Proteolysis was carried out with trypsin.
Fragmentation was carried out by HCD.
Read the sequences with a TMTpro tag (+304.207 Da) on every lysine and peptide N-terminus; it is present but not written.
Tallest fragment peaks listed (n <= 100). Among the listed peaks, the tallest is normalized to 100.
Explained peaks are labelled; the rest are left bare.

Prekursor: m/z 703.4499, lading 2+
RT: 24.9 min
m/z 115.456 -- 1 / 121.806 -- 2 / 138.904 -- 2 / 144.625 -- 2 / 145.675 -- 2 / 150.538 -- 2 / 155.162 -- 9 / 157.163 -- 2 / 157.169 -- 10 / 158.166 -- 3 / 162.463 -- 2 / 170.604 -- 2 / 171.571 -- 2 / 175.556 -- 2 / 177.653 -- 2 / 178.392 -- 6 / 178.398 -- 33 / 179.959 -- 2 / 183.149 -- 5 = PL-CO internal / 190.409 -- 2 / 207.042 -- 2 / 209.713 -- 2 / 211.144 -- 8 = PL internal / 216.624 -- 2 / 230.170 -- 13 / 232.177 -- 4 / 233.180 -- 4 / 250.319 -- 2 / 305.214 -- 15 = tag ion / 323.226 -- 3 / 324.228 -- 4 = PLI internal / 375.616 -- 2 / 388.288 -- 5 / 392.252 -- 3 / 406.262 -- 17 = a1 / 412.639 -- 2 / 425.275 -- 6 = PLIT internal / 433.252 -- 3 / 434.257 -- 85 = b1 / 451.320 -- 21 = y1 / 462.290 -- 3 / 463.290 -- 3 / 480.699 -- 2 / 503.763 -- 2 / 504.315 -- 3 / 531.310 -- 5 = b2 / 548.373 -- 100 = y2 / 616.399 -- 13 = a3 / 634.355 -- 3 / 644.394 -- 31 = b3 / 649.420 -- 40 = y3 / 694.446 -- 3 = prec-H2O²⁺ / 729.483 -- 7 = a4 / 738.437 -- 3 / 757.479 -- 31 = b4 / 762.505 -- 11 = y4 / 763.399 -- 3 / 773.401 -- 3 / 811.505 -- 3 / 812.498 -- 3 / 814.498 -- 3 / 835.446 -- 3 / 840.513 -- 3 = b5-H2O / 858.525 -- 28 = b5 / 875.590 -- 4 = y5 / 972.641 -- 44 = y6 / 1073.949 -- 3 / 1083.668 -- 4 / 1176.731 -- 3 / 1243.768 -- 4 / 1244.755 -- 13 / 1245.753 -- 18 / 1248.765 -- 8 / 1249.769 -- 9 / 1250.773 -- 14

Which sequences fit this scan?
EPLITPK
Match confidence: firm